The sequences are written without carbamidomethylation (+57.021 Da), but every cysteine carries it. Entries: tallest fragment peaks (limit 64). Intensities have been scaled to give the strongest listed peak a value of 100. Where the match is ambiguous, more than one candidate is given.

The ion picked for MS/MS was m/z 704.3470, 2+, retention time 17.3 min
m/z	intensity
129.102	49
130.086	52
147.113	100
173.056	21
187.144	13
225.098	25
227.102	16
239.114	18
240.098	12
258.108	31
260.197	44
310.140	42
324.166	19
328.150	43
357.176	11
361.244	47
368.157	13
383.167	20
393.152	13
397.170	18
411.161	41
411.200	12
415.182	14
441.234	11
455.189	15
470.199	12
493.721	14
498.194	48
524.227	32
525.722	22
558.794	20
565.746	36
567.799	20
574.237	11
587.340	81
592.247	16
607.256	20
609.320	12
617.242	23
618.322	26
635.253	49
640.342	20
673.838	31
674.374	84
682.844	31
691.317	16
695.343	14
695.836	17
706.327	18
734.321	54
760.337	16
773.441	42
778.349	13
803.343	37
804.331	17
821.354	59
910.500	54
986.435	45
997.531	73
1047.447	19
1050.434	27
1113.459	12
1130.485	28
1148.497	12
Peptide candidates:
1. [+43.0058]-ETHSHVSPETIK, near certain, 99%
Modified residues: carbamylation on the N-terminus
Error: +0.3 ppm
From protein: RAS guanyl-releasing protein 2 (RASGRP2, Q7LDG7)
Protein positions: 260-271
Taxon: Homo sapiens
Measured neutral mass: 1406.679 Da
Order taken from the database: P8-E9
Fragment ions: [(129.102, "y1-H2O"), (130.086, "y1-NH3"), (147.113, "y1"), (173.056, "b1"), (225.098, "internal HS"), (227.102, "internal PE"), (239.114, "internal TH"), (260.197, "y2"), (310.140, "internal PET-H2O"), (324.166, "internal SHV"), (328.150, "internal PET"), (361.244, "y3"), (383.167, "a3"), (393.152, "b3-H2O"), (411.161, "b3"), (411.200, "internal SHVS"), (415.182, "internal SPET"), (441.234, "internal PETI"), (470.199, "a4"), (498.194, "b4"), (524.227, "b9(2+)"), (558.794, "y10-H2O(2+)"), (565.746, "b10-H2O(2+)"), (567.799, "y10(2+)"), (587.340, "y5"), (607.256, "a5"), (609.320, "y11-H2O(2+)"), (617.242, "b5-H2O"), (618.322, "y11(2+)"), (635.253, "b5"), (674.374, "y6"), (695.343, "precursor-H2O(2+)"), (695.836, "precursor-NH3(2+)"), (706.327, "a6"), (734.321, "b6"), (773.441, "y7"), (803.343, "b7-H2O"), (821.354, "b7"), (910.500, "y8"), (997.531, "y9"), (1047.447, "b9"), (1130.485, "b10-H2O"), (1148.497, "b10")]

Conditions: The analysed material came from Homo sapiens. Sample conditions: clinical group: histologically normal; time: adult; material: CD4+ T cells; extract: basic reversed-phase peptide fractionation; method: basic reversed-phase fractionation, LTQ Orbitrap Elite; fraction: 09. Proteolysis: trypsin. Note that fragmentation was by HCD.